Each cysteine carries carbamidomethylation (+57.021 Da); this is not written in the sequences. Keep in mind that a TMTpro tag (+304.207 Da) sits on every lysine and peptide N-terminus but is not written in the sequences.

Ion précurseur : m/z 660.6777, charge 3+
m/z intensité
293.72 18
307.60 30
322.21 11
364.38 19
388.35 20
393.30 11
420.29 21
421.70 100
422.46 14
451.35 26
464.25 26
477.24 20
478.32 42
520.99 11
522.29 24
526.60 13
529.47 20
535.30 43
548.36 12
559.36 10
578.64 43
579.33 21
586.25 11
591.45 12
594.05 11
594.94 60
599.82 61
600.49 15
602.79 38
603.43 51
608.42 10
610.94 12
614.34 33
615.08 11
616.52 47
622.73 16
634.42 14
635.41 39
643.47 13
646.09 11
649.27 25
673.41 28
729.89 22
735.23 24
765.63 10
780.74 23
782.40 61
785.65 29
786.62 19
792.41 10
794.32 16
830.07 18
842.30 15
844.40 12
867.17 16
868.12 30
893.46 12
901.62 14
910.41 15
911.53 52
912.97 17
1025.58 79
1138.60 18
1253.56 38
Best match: DGHIDINEFLEAFR
Match confidence: near certain
Molecular formula: C83[13C]7H135N21[15N]2O27
Share of listed intensity explained: 53%
Backbone bonds with an ion: 12 of 13
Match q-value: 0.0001
Organism: Mus musculus
Peaks accounted for: 307.60 = b3^2, 322.21 = y2, 364.38 = b4^2, 393.30 = y3, 420.29 = b1, 421.70 = b5^2, 477.24 = b2, 478.32 = b6^2, 522.29 = y4, 535.30 = b7^2, 586.25 = a3, 599.82 = b8^2, 614.34 = b3, 635.41 = y5, 673.41 = b9^2, 729.89 = b10^2, 782.40 = y6, 785.65 = b11-H2O^2, 794.32 = b11^2, 830.07 = b12^2, 842.30 = b5, 893.46 = y7-H2O, 911.53 = y7, 1025.58 = y8, 1138.60 = y9, 1253.56 = y10

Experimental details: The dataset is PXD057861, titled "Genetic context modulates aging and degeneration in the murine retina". The biological material was derived from Mus musculus. Experimental condition: material: retina; mixed conditions: nine mouse strains at 4, 12 and 18 months, both sexes, plus pooled carrier channel. For digestion, trypsin was used. Spectra were recorded on Orbitrap Eclipse using CID fragmentation. Fragment tolerance: 0.5 m/z.